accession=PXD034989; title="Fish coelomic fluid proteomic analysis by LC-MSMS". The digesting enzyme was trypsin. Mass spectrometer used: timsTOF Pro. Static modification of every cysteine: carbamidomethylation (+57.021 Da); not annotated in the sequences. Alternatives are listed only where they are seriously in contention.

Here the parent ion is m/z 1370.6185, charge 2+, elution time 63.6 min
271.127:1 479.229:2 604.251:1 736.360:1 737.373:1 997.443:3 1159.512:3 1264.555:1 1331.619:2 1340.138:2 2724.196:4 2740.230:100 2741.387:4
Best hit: IVQEQCCAAVLEDNICTSGINM[+15.9949]AK (0.60)
Peak assignments: precursor at 2740.23, b10 at 1159.51, y9 at 997.44, y4 at 479.23, y7 at 736.36, y22++ at 1264.56